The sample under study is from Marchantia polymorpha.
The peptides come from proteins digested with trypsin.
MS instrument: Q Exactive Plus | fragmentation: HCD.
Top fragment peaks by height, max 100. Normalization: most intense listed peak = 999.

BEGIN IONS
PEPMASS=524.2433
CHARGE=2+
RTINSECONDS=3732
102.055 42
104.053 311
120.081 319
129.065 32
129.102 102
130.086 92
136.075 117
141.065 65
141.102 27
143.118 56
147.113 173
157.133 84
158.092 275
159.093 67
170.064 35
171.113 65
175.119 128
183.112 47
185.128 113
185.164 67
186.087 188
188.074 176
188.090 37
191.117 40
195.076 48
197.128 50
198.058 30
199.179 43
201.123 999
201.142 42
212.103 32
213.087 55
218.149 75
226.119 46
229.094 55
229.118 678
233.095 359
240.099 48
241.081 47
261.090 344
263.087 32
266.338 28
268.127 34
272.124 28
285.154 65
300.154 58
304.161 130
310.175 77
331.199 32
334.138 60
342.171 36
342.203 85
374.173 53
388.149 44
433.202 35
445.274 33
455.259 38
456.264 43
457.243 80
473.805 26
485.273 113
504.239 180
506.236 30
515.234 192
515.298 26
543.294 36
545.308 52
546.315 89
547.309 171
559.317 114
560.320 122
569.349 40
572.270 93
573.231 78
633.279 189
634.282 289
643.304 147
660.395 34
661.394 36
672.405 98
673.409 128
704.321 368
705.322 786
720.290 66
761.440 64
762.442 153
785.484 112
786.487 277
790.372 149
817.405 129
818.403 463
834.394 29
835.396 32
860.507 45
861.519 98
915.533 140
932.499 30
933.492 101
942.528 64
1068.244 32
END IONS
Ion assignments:
* 147.113 = y1 +K
* 310.175 = y2 +Y
* 457.243 = y3 +F
* 572.270 = y4 +D
* 643.304 = y5 +A
* 790.372 = y6 +F
* 129.102 = y1-H2O
* 130.086 = y1-NH3
* 240.099 = b2-H2O
* 241.081 = b2-NH3
* 388.149 = b3-NH3
* 573.231 = b5-H2O
* 720.290 = b6-H2O
* 515.234 = precursor-H2O++
* 102.055 = imm E
* 120.081 = imm F
* 136.075 = imm Y
Match: QEFADFYK (0.90)
Calculated mass: 1046.4709 Da
Error: +1.1 ppm
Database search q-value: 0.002
From protein: PCI domain-containing protein (AXG93_3472s1100, A0A176WPN3)
Stretches of unproven order: Q1-E2
Probably co-isolated: DLLAEAEER (2+, m/z 523.26): y1 175.119, b2 229.118, y2 304.161, b3 342.203, y3 433.202, y4 504.239, y5 633.279, y6 704.321, y7 817.405